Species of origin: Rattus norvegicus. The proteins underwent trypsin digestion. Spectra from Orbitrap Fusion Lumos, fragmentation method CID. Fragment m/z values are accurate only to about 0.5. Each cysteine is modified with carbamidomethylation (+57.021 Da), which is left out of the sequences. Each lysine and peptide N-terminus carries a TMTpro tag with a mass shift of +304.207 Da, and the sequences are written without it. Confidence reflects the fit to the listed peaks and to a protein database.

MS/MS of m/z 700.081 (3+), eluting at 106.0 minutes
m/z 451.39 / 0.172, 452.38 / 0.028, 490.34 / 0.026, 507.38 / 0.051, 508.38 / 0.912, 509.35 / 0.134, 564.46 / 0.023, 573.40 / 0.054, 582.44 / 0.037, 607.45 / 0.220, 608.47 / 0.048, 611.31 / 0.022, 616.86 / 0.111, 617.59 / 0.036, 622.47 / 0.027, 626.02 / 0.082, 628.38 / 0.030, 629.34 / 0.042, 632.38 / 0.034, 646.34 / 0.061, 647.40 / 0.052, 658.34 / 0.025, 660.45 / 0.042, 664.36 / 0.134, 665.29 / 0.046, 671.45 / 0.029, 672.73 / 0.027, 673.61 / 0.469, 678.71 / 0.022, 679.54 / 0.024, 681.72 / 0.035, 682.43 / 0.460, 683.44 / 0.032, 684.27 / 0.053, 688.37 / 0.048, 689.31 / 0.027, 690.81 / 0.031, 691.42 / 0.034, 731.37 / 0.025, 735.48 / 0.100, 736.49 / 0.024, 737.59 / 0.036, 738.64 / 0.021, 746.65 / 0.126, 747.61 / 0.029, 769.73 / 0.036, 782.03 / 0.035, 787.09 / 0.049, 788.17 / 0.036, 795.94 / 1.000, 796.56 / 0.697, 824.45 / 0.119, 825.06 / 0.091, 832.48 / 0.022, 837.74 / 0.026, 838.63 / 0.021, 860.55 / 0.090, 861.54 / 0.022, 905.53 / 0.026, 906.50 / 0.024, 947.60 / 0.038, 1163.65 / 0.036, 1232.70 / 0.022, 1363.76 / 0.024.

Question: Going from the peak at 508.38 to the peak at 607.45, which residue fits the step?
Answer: A difference of 99.07 is observed; it matches valine (V), residue mass 99.07.

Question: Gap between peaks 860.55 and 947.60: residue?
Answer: The interval measures 87.05 and matches serine (S), residue mass 87.03.

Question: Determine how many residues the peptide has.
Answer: Length: 14 residues.

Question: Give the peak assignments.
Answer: y(1) at 451.39, y(2) at 508.38, y(3) at 607.45, y(4) at 735.48, b(3) at 660.45, b(5) at 860.55, b(6) at 947.60, b(8) at 1163.65, b(8)++ at 582.44, b(9)++ at 626.02, b(10) at 1363.76, b(10)++ at 682.43, b(11)++ at 746.65, b(12)++ at 795.94, b(13)++ at 824.45, y(2)-H2O at 490.34, b(9)-H2O at 1232.70, b(9)-H2O++ at 616.86, b(10)-H2O++ at 673.61, a(3) at 632.38, y(1) isotope at 452.38, y(2) isotope at 509.35, y(3) isotope at 608.47, y(4) isotope at 736.49, b(5) isotope at 861.54

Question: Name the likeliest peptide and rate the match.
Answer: ELLSISSESLQVGK
Chance of being right: 0.99
Runners-up: none